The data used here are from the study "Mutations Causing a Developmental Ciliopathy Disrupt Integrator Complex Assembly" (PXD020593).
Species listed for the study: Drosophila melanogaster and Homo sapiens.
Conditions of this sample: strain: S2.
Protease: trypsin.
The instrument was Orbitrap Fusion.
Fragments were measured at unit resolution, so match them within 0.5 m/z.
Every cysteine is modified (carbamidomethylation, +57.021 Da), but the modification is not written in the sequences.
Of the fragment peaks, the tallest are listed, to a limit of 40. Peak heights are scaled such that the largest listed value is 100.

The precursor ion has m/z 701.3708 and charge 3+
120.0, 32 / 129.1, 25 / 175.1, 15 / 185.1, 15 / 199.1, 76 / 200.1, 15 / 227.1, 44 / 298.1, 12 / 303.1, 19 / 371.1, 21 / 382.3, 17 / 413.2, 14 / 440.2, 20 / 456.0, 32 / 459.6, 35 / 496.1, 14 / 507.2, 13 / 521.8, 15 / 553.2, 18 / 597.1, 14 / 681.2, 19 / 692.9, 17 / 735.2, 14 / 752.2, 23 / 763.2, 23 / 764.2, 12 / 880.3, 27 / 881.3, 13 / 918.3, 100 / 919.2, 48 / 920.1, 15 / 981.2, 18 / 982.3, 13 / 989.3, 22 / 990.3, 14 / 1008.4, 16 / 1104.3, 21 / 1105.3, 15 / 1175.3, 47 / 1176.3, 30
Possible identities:
- HQQIQQFALQQAQLHQR: confident, 99%
Modifications: none
Monoisotopic mass: 2101.0930 Da
Precursor error: -1.1 ppm
Backbone bonds with an ion: 12 of 16
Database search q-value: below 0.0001
Organism: Drosophila melanogaster
Peak assignments: 120.0 = Imm-F, 175.1 = y1, 303.1 = y2, 382.3 = b6^2+, 440.2 = y3, 456.0 = b7^2+, 507.2 = b4, 553.2 = y4, 597.1 = y10^2+, 681.2 = y5, 735.2 = y6-NH3 or a6, 752.2 = y6, 763.2 = b6, 764.2 = b6 13C, 880.3 = y7, 881.3 = y7 13C, 981.2 = b8, 982.3 = b8 13C, 1008.4 = y8